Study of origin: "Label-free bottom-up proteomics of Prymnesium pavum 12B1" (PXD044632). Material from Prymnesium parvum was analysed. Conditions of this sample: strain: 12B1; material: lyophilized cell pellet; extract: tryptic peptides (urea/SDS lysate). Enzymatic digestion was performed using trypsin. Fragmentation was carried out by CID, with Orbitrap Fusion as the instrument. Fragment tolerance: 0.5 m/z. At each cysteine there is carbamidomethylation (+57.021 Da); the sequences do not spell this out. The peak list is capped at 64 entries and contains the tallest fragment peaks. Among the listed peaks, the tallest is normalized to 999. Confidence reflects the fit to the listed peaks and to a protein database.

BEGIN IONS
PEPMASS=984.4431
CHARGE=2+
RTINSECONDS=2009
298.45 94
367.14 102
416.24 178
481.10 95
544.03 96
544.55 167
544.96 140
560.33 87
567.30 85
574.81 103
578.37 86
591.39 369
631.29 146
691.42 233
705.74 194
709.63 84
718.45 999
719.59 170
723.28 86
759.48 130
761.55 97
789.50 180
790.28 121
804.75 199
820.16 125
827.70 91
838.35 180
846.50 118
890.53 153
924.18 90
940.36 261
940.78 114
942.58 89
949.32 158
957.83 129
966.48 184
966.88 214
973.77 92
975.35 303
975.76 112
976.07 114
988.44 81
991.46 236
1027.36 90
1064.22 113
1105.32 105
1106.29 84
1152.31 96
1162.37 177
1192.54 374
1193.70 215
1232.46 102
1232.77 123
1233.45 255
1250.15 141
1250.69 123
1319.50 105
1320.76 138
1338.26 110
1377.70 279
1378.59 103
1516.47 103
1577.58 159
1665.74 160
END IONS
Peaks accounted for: 718.45 = y(6), 1192.54 = y(11), 591.39 = b(6), 975.35 = p-H2O 2+, 1377.70 = y(13), 1233.45 = b(13)-NH3, 991.46 = y(9), 1193.70 = y(11) iso1, 804.75 = y(15) 2+, 789.50 = y(7), 416.24 = y(3), 719.59 = y(6) iso1, 544.55 = y(4) or y(10)-H2O 2+, 1665.74 = b(17), 890.53 = y(8), 631.29 = y(5), 759.48 = b(8)-NH3, 1250.69 = b(13), 1319.50 = b(14)-H2O, 1378.59 = y(13) iso1, 1232.46 = b(13)-H2O
Best match: ADSSTENASNTTASSQLQR (firm, 99%)
Modified residues: none | Molecular formula: C75H126N26O36 | Mass error: -5.7 ppm | Explained intensity: 48% | Cleavages seen: 10 of 18 | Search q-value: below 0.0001 | Source protein: Uncharacterized protein (AB1Y20_018919, A0AB34JTV0) | Location: 510-528 | Precursor neutral mass: 1966.872 Da | Residues the ladder does not order: A1-S4, T5-E6, N7-A8, S9-N10, S15-Q16, Q18-R19